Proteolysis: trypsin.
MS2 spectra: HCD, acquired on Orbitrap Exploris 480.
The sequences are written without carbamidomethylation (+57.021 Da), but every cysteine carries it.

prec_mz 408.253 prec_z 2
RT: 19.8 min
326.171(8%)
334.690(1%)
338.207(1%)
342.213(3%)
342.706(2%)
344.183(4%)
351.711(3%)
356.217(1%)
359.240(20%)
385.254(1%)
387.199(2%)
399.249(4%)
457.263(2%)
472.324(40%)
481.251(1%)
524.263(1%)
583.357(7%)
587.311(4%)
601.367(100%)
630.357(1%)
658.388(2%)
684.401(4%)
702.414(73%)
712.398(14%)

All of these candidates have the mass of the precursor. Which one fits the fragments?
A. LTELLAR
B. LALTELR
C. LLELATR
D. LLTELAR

The peptide is LTELLAR (A).

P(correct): 98%
Ion assignments:
- 326.171: b3-18
- 338.207: int ELL-18
- 342.213: y3-17
- 342.706: y6-18^2+
- 344.183: b3
- 351.711: y6^2+
- 356.217: int ELL
- 359.240: y3
- 399.249: precursor-18^2+
- 457.263: b4
- 472.324: y4
- 583.357: y5-18
- 601.367: y5
- 684.401: y6-18
- 702.414: y6